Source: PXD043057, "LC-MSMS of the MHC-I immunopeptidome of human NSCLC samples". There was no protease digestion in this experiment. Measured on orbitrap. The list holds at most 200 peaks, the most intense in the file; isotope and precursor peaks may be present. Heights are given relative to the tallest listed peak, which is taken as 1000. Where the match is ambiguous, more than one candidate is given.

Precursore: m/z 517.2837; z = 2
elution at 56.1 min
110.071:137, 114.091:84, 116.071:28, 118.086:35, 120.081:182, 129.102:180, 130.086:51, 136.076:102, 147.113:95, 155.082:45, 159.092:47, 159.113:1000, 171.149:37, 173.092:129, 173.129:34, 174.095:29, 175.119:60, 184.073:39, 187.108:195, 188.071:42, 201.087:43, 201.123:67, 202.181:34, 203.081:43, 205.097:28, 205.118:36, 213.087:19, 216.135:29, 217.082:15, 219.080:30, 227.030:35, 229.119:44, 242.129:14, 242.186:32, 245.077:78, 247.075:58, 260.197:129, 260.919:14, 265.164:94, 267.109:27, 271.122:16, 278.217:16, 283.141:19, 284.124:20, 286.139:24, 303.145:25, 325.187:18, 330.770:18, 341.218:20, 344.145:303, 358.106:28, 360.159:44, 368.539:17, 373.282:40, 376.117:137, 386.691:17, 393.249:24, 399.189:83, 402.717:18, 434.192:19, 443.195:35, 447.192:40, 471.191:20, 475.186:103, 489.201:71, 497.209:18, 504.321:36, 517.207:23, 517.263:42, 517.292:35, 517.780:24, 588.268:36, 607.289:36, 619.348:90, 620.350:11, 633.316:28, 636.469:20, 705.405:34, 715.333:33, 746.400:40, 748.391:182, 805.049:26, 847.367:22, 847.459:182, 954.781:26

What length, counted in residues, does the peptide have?
9 residues long.

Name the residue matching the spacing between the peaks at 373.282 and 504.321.
The distance between the peaks is 131.039, which fits the residue mass of methionine (M), 131.040.

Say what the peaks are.
147.11 is y1, 260.20 is y2, 373.28 is y3, 504.32 is y4, 619.35 is y5, 748.39 is y6, 847.46 is y7, 187.11 is b2, 129.10 is y1-H2O, 130.09 is y1-NH3, 242.19 is y2-H2O, 159.11 is a2, 344.15 is int. VED, 358.11 is int. EDM-H2O, 360.16 is int. DMI, 376.12 is int. EDM, 475.19 is int. VEDM, 489.20 is int. EDMI, 620.35 is y5+i

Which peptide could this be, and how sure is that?
SVVEDMILK
Est. probability: 0.99
Alternatives: nothing close